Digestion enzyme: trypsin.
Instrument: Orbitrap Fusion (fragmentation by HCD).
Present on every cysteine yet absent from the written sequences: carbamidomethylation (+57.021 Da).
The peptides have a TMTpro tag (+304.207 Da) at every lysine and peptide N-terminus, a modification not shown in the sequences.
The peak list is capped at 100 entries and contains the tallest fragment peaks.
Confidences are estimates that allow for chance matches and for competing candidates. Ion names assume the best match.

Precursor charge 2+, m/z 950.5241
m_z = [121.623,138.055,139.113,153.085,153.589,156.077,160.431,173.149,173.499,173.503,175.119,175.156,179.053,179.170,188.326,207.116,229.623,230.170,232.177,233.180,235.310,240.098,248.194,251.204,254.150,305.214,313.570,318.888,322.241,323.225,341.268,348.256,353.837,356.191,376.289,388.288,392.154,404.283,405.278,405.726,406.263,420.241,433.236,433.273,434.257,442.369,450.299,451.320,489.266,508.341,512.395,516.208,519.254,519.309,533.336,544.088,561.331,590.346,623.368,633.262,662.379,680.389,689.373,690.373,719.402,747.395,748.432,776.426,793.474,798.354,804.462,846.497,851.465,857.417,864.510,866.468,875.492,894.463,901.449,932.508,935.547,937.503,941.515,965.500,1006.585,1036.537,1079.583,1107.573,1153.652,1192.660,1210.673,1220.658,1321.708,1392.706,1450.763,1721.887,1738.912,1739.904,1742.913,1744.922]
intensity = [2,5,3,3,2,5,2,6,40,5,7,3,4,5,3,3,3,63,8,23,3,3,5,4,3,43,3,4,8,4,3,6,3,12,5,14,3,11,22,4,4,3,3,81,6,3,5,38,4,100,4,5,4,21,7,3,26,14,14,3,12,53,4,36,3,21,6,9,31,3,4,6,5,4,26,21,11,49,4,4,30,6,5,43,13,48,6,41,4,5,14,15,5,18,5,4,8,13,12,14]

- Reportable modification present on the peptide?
  No, none.

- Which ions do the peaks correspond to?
  451.320 [y1] | 508.341 [y2] | 623.368 [y3] | 680.389 [y4] | 793.474 [y5] | 864.510 [y6] | 935.547 [y7] | 1006.585 [y8] | 1153.652 [y9] | 1210.673 [y10] | 433.273 [b1] | 561.331 [b2] | 690.373 [b3] | 747.395 [b4] | 894.463 [b5] | 965.500 [b6] | 1036.537 [b7] | 1107.573 [b8] | 1220.658 [b9] | 1392.706 [b11] | 846.497 [y6-H2O] | 1192.660 [y10-H2O] | 1321.708 [y11-H2O] | 405.278 [a1] | 533.336 [a2] | 662.379 [a3] | 719.402 [a4] | 866.468 [a5] | 937.503 [a6] | 1079.583 [a8] | 941.515 [precursor-H2O 2+] | 305.214 [intact tag]

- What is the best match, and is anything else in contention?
  QQEGFAAALGDGK (prob. 0.99)

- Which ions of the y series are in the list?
  y1, y2, y3, y4, y5, y6, y7, y8, y9 and y10.

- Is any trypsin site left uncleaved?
  The peptide contains none.